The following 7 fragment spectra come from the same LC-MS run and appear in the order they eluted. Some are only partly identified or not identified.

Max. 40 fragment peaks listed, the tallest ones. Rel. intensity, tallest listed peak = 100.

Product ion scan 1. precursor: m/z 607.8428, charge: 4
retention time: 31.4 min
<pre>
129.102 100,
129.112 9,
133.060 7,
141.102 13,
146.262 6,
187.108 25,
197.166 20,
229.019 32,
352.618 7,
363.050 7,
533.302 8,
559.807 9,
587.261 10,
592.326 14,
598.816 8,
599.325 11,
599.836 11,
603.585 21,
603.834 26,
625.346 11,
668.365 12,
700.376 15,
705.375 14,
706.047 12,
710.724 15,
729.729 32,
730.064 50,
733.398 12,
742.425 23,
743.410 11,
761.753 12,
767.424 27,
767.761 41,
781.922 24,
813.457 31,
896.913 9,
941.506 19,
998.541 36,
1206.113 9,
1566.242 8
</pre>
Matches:
* KIATPRGAAPPGQK[+57.0215]GQANATRIPA (40%)
Peak annotations:
187.108  y2
742.425  y7
813.457  y8
941.506  y9
998.541  y10
592.326  y11++
733.398  y14++
781.922  y15++
706.047  y21+++
729.729  y22+++
767.424  y23+++
603.585  precursor-NH3++++
603.834  precursor-NH3++++ isotope
730.064  y22+++ isotope
767.761  y23+++ isotope

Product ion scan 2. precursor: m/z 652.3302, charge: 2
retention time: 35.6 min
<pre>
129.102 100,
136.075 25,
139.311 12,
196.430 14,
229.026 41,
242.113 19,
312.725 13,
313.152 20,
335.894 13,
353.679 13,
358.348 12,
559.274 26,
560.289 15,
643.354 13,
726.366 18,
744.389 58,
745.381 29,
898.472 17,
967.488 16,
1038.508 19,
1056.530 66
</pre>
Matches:
* KVTQDATPGSALD with an M+1 precursor (90%)
Monoisotopic mass: 1301.6463 Da; From protein: Hydroxymethylglutaryl-CoA synthase, cytoplasmic (HMGCS1, Q01581)
Peak annotations:
559.274  y6
744.389  b7
898.472  b9
1056.530  b11
726.366  b7-H2O
967.488  b10-H2O
1038.508  b11-H2O
242.113  int(PGS)
313.152  int(PGSA)

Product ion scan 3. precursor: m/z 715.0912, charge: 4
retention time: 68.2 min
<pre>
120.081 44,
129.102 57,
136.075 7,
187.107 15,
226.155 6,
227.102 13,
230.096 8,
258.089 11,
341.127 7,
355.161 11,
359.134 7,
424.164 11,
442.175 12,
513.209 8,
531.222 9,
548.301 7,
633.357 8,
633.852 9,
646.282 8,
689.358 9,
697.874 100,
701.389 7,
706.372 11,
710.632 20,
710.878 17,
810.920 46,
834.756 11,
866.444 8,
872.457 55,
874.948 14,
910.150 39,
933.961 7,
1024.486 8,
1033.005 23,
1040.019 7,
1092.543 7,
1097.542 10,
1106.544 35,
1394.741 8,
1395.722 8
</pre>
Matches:
* KPKPREPFDLGEPEQSN[+0.9840]GGFPC[+57.0215]TTAP (85%)
Monoisotopic mass: 2856.3389 Da; From protein: Endophilin-A2 (SH3GL1, Q99961)
Peak annotations:
187.107  y2
646.282  y6
226.155  b2
548.301  b9++
633.357  b11++
1394.741  b12
697.874  b12++
810.920  b14++
874.948  b15++
1033.005  b19++
1106.544  b20++
531.222  y5-H2O
689.358  b12-NH3++
866.444  b15-NH3++
1024.486  b19-NH3++
1097.542  b20-H2O++
227.102  int(EP)
230.096  int(PC[+57.0215]-CO)
258.089  int(PC[+57.0215])
355.161  int(PEQ)
120.081  imm F

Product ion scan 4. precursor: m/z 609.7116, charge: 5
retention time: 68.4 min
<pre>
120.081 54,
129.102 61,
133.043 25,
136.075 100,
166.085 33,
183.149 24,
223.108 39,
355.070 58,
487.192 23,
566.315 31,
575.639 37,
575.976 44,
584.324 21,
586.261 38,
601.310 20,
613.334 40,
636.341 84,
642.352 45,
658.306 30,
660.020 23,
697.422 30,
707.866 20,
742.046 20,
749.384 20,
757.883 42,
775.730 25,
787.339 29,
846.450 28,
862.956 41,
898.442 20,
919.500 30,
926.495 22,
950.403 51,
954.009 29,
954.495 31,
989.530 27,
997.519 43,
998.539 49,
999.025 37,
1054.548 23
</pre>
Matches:
* KGADINAPDKH[+15.9949]HITPLLSAVYEGHVSC[+57.0215]V (15%)
* KGADINAPDKHH[+15.9949]ITPLLSAVYEGHVSC[+57.0215]V (15%)
* KGADINAP[+15.9949]DKHHITPLLSAVYEGHVSC[+57.0215]V (5%)
Peak annotations, assuming the first:
787.339  y7
950.403  y8
757.883  b14++
862.956  b16++
575.639  b16+++
919.500  b17++
613.334  b17+++
642.352  b18+++
998.539  b19++
120.081  b3-H2O++
954.009  b18-H2O++
954.495  b18-NH3++
989.530  b19-H2O++
487.192  int(YEGH)
133.043  imm C(cam)
136.075  imm Y
575.976  b16+++ isotope

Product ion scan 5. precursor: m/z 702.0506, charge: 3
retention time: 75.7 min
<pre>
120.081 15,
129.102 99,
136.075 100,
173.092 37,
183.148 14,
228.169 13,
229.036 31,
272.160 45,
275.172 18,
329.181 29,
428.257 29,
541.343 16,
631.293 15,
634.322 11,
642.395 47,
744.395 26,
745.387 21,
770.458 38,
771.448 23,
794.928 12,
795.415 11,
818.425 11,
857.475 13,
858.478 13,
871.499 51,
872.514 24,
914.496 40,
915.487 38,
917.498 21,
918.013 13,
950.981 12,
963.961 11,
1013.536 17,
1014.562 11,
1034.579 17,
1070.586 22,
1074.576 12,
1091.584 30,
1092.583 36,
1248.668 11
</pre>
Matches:
* KVNN[+0.9840]SSLIGVGYTQTLRPGV (50%)
* KVN[+0.9840]NSSLIGVGYTQTLRPGV (45%)
From protein: Non-selective voltage-gated ion channel VDAC2 (VDAC2, P45880)
Peak annotations, assuming the first:
272.160  y3
428.257  y4
541.343  y5
642.395  y6
770.458  y7
871.499  y8
1034.579  y9
1091.584  y10
228.169  b2
631.293  b6
744.395  b7
857.475  b8
914.496  b9
1070.586  b11
1074.576  y10-NH3
136.075  imm Y
858.478  b8 isotope
1092.583  y10 isotope

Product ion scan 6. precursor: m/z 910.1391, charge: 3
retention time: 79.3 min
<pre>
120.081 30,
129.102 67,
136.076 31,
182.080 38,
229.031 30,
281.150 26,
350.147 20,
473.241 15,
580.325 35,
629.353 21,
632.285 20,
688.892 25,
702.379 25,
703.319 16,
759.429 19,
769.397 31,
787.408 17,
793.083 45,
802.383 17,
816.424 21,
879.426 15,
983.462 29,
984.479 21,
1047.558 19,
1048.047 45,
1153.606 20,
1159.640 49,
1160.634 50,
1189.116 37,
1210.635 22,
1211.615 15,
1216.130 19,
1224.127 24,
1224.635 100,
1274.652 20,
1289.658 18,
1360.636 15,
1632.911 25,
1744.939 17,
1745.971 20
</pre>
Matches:
* KTISRIGSTTN[+0.9840]PFLDIPHDPNAAVY (55%)
Peak annotations:
182.080  y1
281.150  y2
983.462  y9
1160.634  b11
629.353  b12++
759.429  b14++
1745.971  b16
1048.047  b19++
1153.606  b21++
1189.116  b22++
1224.635  b23++
1216.130  b23-NH3++
350.147  int(PHD)
473.241  int(N[+0.9840]PFL)
632.285  int(PHDPNA)
120.081  imm F
136.076  imm Y

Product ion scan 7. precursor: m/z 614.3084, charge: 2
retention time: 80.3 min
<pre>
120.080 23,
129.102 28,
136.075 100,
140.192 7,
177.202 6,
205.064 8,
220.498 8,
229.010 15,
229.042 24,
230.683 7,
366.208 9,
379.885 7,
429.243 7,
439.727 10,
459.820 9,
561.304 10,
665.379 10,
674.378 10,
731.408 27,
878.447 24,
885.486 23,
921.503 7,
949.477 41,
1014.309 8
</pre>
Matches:
* KFDGILGM[+15.9949]AYP (99%)
Monoisotopic mass: 1226.6005 Da; From protein: Cathepsin D (CTSD, P07339); Specificity: one end was not made by the enzyme
Peak annotations:
561.304  b5
674.378  b6
731.408  b7
366.208  b7++
878.447  b8
439.727  b8++
949.477  b9
885.486  b9-CH4SO
205.064  int(GM[+15.9949])
120.080  imm F
136.075  imm Y

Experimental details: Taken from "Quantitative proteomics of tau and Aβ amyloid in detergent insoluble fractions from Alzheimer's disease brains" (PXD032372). Material from Homo sapiens was analysed. Recorded for this sample: material: frontal cortex; clinical group: Alzheimer's disease. Protein cleavage by Lys-N. Measured on Orbitrap Eclipse (HCD).